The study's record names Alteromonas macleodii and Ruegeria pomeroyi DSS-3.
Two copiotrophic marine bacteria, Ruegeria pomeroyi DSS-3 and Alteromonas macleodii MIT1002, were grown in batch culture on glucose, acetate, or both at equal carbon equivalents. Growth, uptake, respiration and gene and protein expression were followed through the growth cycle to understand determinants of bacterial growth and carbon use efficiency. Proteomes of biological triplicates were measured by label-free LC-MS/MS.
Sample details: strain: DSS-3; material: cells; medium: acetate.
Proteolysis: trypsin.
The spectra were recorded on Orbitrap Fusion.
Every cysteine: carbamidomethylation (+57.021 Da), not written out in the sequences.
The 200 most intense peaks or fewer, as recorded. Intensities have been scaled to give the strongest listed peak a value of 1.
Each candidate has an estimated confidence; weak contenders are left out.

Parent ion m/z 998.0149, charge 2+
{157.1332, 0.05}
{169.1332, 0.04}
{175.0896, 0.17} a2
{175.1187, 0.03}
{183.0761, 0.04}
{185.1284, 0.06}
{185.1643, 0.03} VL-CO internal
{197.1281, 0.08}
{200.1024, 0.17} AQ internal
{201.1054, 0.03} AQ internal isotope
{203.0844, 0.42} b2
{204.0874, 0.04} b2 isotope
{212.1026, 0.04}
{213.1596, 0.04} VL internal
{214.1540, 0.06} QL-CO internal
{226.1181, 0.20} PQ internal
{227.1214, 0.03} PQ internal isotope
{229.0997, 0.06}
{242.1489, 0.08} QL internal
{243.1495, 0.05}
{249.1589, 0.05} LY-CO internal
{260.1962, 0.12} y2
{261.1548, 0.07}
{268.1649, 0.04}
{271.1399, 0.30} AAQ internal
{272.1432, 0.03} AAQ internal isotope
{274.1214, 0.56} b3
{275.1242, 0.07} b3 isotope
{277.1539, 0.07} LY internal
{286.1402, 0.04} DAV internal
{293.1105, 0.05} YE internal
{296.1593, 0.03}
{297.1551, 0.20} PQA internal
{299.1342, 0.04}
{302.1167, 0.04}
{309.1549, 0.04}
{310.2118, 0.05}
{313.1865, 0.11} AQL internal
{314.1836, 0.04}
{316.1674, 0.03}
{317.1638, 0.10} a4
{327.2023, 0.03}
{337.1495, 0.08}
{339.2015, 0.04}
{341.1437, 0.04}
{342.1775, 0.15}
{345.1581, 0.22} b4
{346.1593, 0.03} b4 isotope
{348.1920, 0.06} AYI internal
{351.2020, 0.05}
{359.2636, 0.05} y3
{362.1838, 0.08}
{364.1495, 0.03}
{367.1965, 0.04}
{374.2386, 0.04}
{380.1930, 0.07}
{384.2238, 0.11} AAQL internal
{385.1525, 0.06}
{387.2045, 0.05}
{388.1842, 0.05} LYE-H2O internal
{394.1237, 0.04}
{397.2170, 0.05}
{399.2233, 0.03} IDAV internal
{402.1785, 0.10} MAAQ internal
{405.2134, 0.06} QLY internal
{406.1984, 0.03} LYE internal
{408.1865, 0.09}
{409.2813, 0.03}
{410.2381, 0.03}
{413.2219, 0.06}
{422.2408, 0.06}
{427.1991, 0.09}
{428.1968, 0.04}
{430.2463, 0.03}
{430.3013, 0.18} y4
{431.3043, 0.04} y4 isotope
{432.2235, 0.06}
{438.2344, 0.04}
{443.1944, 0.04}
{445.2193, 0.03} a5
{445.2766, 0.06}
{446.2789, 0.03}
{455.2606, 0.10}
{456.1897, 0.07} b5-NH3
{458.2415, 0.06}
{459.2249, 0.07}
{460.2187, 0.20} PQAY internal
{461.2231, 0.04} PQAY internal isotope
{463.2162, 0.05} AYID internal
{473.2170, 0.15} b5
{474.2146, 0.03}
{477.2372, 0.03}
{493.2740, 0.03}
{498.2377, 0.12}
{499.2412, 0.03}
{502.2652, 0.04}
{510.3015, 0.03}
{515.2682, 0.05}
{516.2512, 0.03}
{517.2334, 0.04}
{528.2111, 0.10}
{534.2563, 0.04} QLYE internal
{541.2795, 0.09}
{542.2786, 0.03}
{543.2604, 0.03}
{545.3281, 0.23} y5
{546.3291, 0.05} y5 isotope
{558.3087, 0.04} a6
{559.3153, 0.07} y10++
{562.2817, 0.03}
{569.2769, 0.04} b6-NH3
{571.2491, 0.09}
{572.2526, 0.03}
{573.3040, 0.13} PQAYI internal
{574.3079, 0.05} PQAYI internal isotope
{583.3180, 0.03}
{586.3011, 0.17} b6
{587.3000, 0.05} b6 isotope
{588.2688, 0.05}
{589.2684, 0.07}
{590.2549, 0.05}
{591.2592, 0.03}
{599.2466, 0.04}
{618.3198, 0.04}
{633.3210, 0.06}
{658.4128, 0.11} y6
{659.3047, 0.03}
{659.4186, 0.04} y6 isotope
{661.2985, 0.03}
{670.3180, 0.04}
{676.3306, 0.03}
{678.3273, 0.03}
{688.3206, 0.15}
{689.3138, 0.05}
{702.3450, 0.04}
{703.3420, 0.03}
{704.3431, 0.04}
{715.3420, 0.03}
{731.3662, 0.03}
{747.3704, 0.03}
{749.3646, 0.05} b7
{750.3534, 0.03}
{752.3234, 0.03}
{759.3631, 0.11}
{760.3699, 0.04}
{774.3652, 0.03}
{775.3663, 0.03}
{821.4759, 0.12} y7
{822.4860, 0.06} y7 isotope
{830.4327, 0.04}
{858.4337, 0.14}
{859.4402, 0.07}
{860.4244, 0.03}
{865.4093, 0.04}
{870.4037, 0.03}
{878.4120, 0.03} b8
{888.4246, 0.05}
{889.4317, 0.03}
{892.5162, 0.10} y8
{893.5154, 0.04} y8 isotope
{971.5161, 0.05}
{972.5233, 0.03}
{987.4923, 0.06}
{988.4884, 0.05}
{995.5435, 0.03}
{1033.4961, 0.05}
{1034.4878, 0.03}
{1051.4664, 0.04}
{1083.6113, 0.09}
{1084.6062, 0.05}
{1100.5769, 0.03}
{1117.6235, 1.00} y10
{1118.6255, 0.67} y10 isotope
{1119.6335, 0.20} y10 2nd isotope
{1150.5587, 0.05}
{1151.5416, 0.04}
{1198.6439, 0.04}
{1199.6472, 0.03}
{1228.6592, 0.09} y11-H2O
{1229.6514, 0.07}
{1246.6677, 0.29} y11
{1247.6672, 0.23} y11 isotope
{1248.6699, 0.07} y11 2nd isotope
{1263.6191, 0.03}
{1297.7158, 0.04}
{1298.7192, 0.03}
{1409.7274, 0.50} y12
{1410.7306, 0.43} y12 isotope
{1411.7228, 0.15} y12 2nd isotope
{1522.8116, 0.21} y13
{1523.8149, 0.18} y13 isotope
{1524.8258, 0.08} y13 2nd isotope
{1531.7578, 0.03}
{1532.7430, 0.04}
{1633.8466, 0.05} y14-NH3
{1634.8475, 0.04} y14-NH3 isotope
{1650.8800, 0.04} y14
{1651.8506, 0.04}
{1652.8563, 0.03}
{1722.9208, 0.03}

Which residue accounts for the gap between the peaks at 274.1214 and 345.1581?
A gap of 71.0367 fits alanine (A), residue mass 71.0371.

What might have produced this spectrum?
AMAAQLYEPQAYIDAVLK
P(correct): 99%